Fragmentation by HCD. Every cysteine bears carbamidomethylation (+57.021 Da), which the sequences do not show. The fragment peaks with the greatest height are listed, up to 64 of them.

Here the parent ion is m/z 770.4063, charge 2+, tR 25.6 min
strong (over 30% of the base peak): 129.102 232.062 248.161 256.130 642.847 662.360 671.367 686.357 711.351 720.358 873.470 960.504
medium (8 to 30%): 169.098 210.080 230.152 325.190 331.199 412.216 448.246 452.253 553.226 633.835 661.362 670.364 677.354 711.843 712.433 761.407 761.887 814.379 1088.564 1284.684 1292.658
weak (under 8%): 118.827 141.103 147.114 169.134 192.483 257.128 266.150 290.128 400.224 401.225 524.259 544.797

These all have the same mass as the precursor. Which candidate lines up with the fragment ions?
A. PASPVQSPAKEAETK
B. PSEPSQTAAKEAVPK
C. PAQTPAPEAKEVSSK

PASPVQSPAKEAETK, choice A. Count of matched b and y ions: 13 for A, 1 for B and 3 for C.

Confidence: 0.99
Peak identities:
m/z 129.102: y1-H2O
m/z 141.103: a2
m/z 147.114: y1
m/z 169.098: b2
m/z 230.152: y2-H2O
m/z 248.161: y2
m/z 256.130: b3
m/z 325.190: int(PVQ)
m/z 400.224: int(AKEA)
m/z 448.246: y4
m/z 452.253: b5
m/z 633.835: y12-H2O++
m/z 642.847: y12++
m/z 677.354: y13-H2O++
m/z 686.357: y13++
m/z 761.407: parent-H2O++
m/z 761.887: parent-NH3++
m/z 873.470: y8
m/z 960.504: y9
m/z 1088.564: y10
m/z 1284.684: y12
m/z 1292.658: b13